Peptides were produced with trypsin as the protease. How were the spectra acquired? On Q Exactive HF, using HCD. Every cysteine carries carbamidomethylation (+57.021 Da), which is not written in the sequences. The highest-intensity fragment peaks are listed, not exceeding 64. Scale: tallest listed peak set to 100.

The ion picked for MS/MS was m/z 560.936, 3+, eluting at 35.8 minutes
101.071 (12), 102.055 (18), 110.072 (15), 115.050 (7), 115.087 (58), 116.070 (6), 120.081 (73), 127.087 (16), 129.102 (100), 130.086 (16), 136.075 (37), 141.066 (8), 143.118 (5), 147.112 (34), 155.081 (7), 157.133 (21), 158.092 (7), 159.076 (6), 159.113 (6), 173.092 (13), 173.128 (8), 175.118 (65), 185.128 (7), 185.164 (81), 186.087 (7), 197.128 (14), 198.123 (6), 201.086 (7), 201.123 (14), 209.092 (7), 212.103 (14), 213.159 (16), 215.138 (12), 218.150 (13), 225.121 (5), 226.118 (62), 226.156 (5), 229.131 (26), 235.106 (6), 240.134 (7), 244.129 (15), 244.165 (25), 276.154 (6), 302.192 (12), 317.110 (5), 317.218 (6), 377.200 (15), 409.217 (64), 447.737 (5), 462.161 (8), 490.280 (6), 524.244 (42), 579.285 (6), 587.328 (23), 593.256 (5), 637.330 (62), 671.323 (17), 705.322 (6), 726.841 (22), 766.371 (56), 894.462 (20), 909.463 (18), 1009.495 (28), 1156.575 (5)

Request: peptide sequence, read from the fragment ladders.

Precursor record: m/z 560.936 | charge 3+ | neutral mass 1679.786 Da.

y series, read from the C-terminus, starting from water plus a proton (19.018):
y1 175.118: +156.100 = R
y3 409.217: +234.099 = a gap that fits A + Y, or F + S, or H + P (order open)
y4 524.244: +115.027 = D
y5 637.330: +113.086 = L/I
y6 766.371: +129.041 = E
y7 894.462: +128.091 = K
y8 1009.495: +115.033 = D
y9 1156.575: +147.080 = F
Step from the final y ion to the whole peptide (MH+): 524.22 = a gap that this step does not resolve

b ladder (N-terminus first), start = proton (1.007):
b? 115.050: +114.043 = a mass that would fit N, or G + G
b? 212.103: +97.053 = P

Across the two ladders, b 212.103 to the complement of y 1156.575: 313.12 = a gap that this step does not resolve

Combined: <114.043>P<313.12>FDKELD<234.099>R. These steps give only the mass of each gap. L = Leu or Ile.

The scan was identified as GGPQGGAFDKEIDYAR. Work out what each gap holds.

The gap of 114.043 is GG, calculated 114.043.
The gap of 313.12 is QGGA, calculated 313.139.
The gap of 234.099 is YA, calculated 234.100.
Peptide mass: 1679.790 Da (calculated).

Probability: 0.99
Assigned peaks: 101.07 (immonium Q); 102.06 (immonium E); 115.05 (b2); 120.08 (immonium F); 127.09 (int GP-28); 136.08 (immonium Y); 155.08 (int GP); 158.09 (y1-17); 175.12 (y1); 186.09 (int QG); 198.12 (int PQ-28); 212.10 (b3); 226.12 (int PQ); 229.13 (y2-17); 235.11 (int YA); 244.13 (int DK); 409.22 (y3); 447.74 (y7^2); 524.24 (y4); 579.29 (b12^2); 637.33 (y5); 671.32 (y12^2); 726.84 (y13-17^2); 766.37 (y6); 894.46 (y7); 1009.50 (y8); 1156.58 (y9)